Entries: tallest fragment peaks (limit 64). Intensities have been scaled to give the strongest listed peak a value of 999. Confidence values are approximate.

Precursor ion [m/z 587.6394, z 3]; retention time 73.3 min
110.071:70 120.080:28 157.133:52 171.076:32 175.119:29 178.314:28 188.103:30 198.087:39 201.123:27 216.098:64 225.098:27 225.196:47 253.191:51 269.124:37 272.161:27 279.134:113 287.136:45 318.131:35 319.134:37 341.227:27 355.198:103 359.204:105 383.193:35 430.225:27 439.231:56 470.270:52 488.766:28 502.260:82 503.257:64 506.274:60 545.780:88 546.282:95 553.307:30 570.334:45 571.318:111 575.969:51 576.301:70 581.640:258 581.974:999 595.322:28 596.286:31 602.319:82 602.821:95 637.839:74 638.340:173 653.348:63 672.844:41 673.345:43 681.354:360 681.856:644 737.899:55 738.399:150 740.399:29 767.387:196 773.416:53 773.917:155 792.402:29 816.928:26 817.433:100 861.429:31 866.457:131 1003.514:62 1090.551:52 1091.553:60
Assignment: QSAISALSHVNFFPSR
ID confidence: 99%
Error: -2.4 ppm; Cleavages seen: 14 of 15; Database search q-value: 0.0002; Observed mass: 1759.896 Da; Stretches of unproven order: P14-S15
Fragment annotation: 110.071 immonium H, 120.080 immonium F, 175.119 y1, 188.103 a2, 198.087 b2-18, 201.123 int IS, 216.098 b2, 225.098 int SH, 269.124 b3-18, 272.161 int SAI, 287.136 b3, 359.204 y3, 383.193 b4-17, 439.231 b9-18^2, 488.766 b10-18^2, 502.260 y8^2, 506.274 y4, 545.780 y9^2, 546.282 b11-17^2, 581.640 precursor-18^3, 581.974 precursor-17^3, 602.319 y10^2, 602.821 y10^2 iso1, 637.839 y11^2, 653.348 y5, 672.844 y12-17^2, 673.345 y12-17^2 iso1, 681.354 y12^2, 737.899 y13^2, 740.399 b8-18, 767.387 y6, 773.416 y14^2, 816.928 y15^2, 866.457 y7, 1003.514 y8, 1090.551 y9, 1091.553 b11-17

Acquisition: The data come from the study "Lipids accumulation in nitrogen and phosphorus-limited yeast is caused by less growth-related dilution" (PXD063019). Organisms in this study: Yarrowia lipolytica and Rhodotorula toruloides. The sample: strain: IFO0880; material: cells; method: label-free data-dependent acquisition, Orbitrap Fusion Lumos. Proteolysis: trypsin. The peptide ions were fragmented by HCD.